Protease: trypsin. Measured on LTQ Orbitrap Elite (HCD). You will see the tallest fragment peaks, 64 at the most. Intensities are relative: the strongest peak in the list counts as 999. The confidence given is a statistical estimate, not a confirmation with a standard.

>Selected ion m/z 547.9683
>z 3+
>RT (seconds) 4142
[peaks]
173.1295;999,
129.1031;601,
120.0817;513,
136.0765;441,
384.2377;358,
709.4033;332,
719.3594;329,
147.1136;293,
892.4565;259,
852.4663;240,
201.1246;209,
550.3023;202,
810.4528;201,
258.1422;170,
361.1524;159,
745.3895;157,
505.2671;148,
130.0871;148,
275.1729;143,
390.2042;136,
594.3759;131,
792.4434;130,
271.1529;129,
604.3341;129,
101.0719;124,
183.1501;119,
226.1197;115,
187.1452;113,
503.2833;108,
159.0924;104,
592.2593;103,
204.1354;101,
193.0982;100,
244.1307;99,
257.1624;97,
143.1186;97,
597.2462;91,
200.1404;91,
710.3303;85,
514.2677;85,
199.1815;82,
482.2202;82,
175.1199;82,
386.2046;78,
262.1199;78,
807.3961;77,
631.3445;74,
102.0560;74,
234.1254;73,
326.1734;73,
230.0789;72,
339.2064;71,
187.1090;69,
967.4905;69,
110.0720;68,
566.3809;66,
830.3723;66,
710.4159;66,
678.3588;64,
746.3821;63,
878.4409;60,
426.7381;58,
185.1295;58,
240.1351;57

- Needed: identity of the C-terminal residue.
  K = lysine.

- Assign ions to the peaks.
  147.1136 -> y1 +K, 275.1729 -> y2 +Q, 505.2671 -> y4 +TE, 604.3341 -> y5 +V, 719.3594 -> y6 +D, 271.1529 -> b2 +NR, 384.2377 -> b3 +I, 594.3759 -> b5 +PI, 709.4033 -> b6 +D, 810.4528 -> b7 +T, 129.1031 -> y1-H2O, 130.0871 -> y1-NH3, 257.1624 -> y2-H2O, 386.2046 -> y3-H2O, 244.1307 -> y4-H2O²⁺, 792.4434 -> b7-H2O, 566.3809 -> a5, 326.1734 -> internal-PID, 101.0719 -> Q immonium, 102.0560 -> E immonium

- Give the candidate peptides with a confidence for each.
    NRIPIDTIDVTEQK: secure
Probably mixed in: KDPLQYFGK [z=2] - 204.1354 -> y2, 514.2677 -> y4, 745.3895 -> b6, 852.4663 -> y7, 892.4565 -> b7, 967.4905 -> y8